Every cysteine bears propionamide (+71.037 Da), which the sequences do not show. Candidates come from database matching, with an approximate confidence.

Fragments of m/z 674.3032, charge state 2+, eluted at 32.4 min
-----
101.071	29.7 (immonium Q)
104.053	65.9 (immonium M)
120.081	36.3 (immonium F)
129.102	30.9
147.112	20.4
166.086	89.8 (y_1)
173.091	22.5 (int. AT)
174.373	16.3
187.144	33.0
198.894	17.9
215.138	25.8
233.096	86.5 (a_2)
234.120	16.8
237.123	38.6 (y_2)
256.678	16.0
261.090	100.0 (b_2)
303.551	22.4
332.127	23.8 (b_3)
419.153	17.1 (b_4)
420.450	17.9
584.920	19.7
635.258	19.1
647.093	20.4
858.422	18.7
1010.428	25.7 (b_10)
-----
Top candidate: MEASQSHPAATAF - 99%
Modified residues: none | Elemental formula: C57H86N16O20S | Error: -0.5 ppm | Intensity explained: 64% | Bond coverage: 6 of 12 | Neutral mass: 1346.592 Da | Termini: one end was not made by the enzyme

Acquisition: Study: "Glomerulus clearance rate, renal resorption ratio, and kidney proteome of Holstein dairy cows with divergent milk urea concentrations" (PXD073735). Origin (species): Bos taurus. Proteins were subjected to digestion with trypsin. Instrument: Q Exactive HF.